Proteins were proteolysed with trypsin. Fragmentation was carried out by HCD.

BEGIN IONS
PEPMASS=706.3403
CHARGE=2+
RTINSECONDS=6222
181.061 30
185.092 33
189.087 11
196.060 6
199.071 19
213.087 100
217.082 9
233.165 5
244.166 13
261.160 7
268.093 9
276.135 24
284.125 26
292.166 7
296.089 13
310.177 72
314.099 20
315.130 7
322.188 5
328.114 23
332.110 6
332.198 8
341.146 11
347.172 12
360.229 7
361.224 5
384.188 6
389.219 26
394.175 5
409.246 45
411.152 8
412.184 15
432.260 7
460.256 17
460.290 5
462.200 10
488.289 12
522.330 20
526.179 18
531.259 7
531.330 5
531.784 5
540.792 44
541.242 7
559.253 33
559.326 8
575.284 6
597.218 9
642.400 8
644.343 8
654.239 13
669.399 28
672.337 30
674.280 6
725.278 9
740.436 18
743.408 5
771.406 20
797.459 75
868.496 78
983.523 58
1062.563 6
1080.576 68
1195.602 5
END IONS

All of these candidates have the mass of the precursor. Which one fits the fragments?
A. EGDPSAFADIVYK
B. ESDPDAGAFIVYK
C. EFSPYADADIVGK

B
Matched b and y ions by option: 3 for A, 13 for B and 0 for C.

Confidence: near certain, 99%
Interpreted peaks: internal-DP 213.087 | y(8) 868.496 | y(7) 797.459 | y(2) 310.177 | y(10) 1080.576 | y(9) 983.523 | y(3) 409.246 | y(10)++ 540.792 | internal-DP-CO 185.092 | internal-PDAGAF 559.253 | y(5) 669.399 | internal-PDA 284.125 | internal-GAFI 389.219 | internal-GAF 276.135 | internal-DPD 328.114 | y(4) 522.330 | b(3)-H2O 314.099 | b(2)-H2O 199.071 | b(5)-H2O 526.179 | y(6) 740.436 | internal-PDAGA 412.184 | b(7)-H2O 654.239 | internal-AGAF 347.172 | a(2) 189.087 | internal-PDAG 341.146 | b(2) 217.082 | b(8)-H2O 725.278 | b(6)-H2O 597.218 | internal-AFI 332.198 | b(4)-H2O 411.152 | y(2)-H2O 292.166 | internal-FI 261.160 | internal-FIV 360.229 | internal-DAGA 315.130 | b(3) 332.110 | y(10)-H2O 1062.563 | internal-FI-CO 233.165 | y(11) 1195.602 | y(10)-H2O++ 531.784